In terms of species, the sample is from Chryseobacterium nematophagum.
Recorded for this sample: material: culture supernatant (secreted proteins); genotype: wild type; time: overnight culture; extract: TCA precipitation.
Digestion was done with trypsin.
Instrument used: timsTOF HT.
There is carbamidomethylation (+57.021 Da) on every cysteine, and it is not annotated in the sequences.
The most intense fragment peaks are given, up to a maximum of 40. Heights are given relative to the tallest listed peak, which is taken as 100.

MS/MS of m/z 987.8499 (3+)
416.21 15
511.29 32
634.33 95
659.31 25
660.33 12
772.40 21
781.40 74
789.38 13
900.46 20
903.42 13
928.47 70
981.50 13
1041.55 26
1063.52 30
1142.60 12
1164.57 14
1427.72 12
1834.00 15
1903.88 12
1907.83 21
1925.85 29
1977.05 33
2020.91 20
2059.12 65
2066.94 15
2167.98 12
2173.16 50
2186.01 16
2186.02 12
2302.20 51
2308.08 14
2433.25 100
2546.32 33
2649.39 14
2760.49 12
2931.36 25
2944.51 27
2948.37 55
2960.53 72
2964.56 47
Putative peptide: SNLTIMENPQPISIVTHEIIEQQQAK
Match probability: 0.90
Alternatives: none in contention
Molecular formula: C128H213N35O43S | Precursor mass error: +0.1 ppm | Share of listed intensity explained: 33% | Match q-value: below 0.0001 | Precursor neutral mass: 2960.528 Da | Residues whose order the peaks leave open: S1-T4, P9-Q10, P11-K26
Identified fragments: 416.21 (b4), 511.29 (b5-H2O), 660.33 (b6), 789.38 (b7), 903.42 (b8), 1142.60 (y20-H2O(2+)), 1834.00 (y16), 2059.12 (y18), 2173.16 (y19), 2302.20 (y20), 2433.25 (y21), 2546.32 (y22)